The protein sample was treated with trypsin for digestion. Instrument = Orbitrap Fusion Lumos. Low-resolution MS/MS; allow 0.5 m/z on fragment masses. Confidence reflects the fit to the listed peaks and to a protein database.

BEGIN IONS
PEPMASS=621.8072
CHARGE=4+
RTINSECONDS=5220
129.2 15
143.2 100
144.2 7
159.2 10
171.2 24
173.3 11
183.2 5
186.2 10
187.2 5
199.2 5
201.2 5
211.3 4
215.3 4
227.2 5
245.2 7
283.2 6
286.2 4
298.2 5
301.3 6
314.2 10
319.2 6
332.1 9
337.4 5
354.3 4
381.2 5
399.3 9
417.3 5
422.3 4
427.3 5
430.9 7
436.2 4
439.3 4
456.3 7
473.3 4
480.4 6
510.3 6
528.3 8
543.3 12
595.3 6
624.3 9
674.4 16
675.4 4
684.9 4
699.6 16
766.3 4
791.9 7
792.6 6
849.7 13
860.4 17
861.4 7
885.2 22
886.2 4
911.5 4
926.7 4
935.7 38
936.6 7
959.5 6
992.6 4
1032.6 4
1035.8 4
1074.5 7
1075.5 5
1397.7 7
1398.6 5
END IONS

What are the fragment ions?
129.2 → y1-H2O+
143.2 → a2+
159.2 → immonium W
171.2 → b2+
245.2 → y2-NH3+
301.3 → y3-H2O+
319.2 → y3+
430.9 → y7++
439.3 → y4-NH3+
456.3 → y4+
528.3 → y14+++
543.3 → y5+
624.3 → y17+++
674.4 → y6+
675.4 → y6+ isotope
699.6 → y12++
791.9 → y14++
849.7 → y15++
860.4 → y7+
861.4 → y7+ isotope
885.2 → y16++
935.7 → y17++
1035.8 → y19++
1074.5 → y9+
1075.5 → y9+ isotope
1397.7 → y12+
1398.6 → y12+ isotope

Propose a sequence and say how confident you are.
GIEDSLTADGKPLLDVWMSHGDK (secure)

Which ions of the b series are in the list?
b2.

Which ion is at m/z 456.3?
The ion y4+ accounts for m/z 456.3: the last 4 residues (HGDK), charge 1+.

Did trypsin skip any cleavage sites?
The peptide contains none.

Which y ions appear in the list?
y3, y4, y5, y6, y7, y9, y12, y14, y15, y16, y17 and y19.